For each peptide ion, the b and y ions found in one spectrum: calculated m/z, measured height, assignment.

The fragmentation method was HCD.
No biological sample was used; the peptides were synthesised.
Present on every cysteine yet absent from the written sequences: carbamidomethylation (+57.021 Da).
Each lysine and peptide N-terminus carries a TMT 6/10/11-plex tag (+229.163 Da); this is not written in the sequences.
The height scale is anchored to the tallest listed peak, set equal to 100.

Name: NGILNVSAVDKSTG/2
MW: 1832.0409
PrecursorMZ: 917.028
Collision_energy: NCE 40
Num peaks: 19
344.213 45 b1
401.235 100 b2
514.319 80 b3
621.377 68 y4
627.403 37 b4
736.404 20 y5
741.446 67 b5
745.425 4 y13 2+
785.472 6 b11 2+
835.472 9 y6
840.514 19 b6
906.509 8 y7
927.546 18 b7
993.541 21 y8
998.583 9 b8
1092.610 5 y9
1206.653 8 y10
1212.679 13 b10
1319.737 8 y11

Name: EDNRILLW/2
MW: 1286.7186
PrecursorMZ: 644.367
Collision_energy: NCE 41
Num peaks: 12
205.097 40 y1
318.181 9 y2
359.213 35 b1
372.696 69 b4 2+
429.238 15 b5 2+
474.240 100 b2
485.780 19 b6 2+
542.322 12 b7 2+
588.283 24 b3
814.493 96 y6
929.520 21 y7
970.552 8 b6

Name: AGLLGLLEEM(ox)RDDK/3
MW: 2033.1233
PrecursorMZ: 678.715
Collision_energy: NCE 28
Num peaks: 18
301.207 25 b1
358.229 8 b2
376.276 100 y1
381.719 7 y4 2+
455.237 90 y5 2+
471.313 21 b3
491.303 37 y2
519.758 53 y6 2+
584.397 22 b4
606.330 19 y3
641.418 22 b5
725.874 16 y10 2+
754.502 25 b6
772.421 17 b12 2+
782.416 8 y11 2+
829.935 42 b13 2+
996.629 19 b8
1125.672 22 b9

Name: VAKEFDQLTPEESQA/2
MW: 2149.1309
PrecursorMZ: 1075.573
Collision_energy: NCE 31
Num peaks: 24
218.114 8 y2
305.146 7 y3
329.239 13 b1
400.276 5 b2
434.188 5 y4
563.231 1 y5
638.869 31 b7 2+
660.284 93 y6
695.411 48 b8 2+
745.935 100 b9 2+
757.534 7 b3
761.331 15 y7
794.461 3 b10 2+
858.982 23 b11 2+
886.576 8 b4
923.504 33 b12 2+
967.020 16 b13 2+
1002.474 2 y9
1031.049 12 b14 2+
1033.645 4 b5
1148.672 26 b6
1276.730 12 b7
1389.814 18 b8
1490.862 28 b9

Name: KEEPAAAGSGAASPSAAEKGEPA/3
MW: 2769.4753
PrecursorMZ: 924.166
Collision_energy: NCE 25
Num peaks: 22
187.108 19 y2
423.260 6 b3 2+
542.824 9 b6 2+
578.342 12 b7 2+
593.319 28 y10 2+
606.853 6 b8 2+
636.835 9 y11 2+
650.369 12 b9 2+
678.880 12 b10 2+
714.398 41 b11 2+
730.430 3 y5
749.917 62 b12 2+
793.433 100 b13 2+
859.472 3 y6
885.475 3 b15 2+
920.994 6 b16 2+
930.509 6 y7
956.512 3 b17 2+
1185.631 25 y10
1272.663 9 y11
1292.695 6 b21 2+
1343.700 3 y12

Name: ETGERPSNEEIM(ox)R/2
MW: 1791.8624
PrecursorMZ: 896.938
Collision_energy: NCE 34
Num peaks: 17
175.119 100 y1
359.213 27 b1
435.238 40 y3
460.260 13 b2
564.281 20 y4
574.280 13 y9 2+
615.302 7 b9 2+
646.325 60 b4
679.823 27 b10 2+
717.836 67 y12 2+
736.365 20 b11 2+
802.426 60 b5
809.883 13 b12 2+
991.451 20 y8
1229.596 20 b9
1358.639 27 b10
1471.723 7 b11

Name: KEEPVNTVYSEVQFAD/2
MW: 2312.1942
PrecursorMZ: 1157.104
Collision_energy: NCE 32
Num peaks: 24
134.045 1 y1
205.082 9 y2
352.150 7 y3
480.209 12 y4
587.428 11 b1
678.400 100 b8 2+
716.471 14 b2
759.932 74 b9 2+
803.448 37 b10 2+
845.513 45 b3
867.969 91 b11 2+
917.504 50 b12 2+
942.566 3 b4
981.533 38 b13 2+
1041.635 17 b5
1055.067 5 b14 2+
1090.586 2 b15 2+
1155.677 13 b6
1158.531 2 y10
1256.725 14 b7
1355.793 22 b8
1518.857 8 b9
1605.889 2 b10
1734.931 3 b11